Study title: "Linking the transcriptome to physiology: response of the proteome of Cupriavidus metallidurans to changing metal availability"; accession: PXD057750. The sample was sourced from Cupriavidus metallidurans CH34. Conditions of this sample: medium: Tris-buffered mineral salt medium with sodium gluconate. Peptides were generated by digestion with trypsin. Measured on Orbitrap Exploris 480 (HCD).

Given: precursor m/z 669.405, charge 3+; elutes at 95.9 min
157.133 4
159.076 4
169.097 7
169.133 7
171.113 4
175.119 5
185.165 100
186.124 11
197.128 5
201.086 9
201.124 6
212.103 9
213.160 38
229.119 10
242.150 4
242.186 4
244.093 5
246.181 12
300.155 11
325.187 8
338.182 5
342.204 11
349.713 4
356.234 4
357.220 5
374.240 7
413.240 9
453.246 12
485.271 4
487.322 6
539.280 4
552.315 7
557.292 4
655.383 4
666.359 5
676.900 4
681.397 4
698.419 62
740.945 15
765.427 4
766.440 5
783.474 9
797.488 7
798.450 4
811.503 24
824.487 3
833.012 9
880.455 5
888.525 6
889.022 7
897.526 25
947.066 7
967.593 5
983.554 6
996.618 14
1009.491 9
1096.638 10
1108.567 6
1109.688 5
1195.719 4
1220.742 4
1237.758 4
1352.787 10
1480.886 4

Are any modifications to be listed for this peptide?
Affirmative: carbamidomethylation on K10.

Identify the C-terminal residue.
Lysine [K].

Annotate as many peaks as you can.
{"246.181": "y2", "374.240": "y3", "487.322": "y4", "698.419": "y6", "349.713": "y6(2+)", "811.503": "y7", "996.618": "y8", "1237.758": "y10", "1352.787": "y11", "676.900": "y11(2+)", "1480.886": "y12", "740.945": "y12(2+)", "797.488": "y13(2+)", "833.012": "y14(2+)", "897.526": "y15(2+)", "947.066": "y16(2+)", "213.160": "b2", "342.204": "b3", "413.240": "b4", "681.397": "y6-NH3", "1220.742": "y10-NH3", "824.487": "y14-NH3(2+)", "888.525": "y15-H2O(2+)", "889.022": "y15-NH3(2+)", "185.165": "a2", "201.086": "internal EA", "201.124": "internal VE-CO", "212.103": "internal PN", "229.119": "internal VE", "242.150": "internal QL", "242.186": "internal IK", "244.093": "internal DQ", "300.155": "internal VEA", "325.187": "internal LPN", "453.246": "internal PNLQ", "485.271": "internal IKDQ", "552.315": "internal PNLQV"}

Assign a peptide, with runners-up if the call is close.
IVEAIKDQLK[Carbamidomethyl]LPNLQVK (probable, 90%)

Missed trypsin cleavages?
Cleavage was missed after K6, for a total of 1.

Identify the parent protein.
Glutamate and aspartate transporter subunit periplasmic-binding component of ABC superfamily (gltI, Q1LRE1), residues 70 to 86.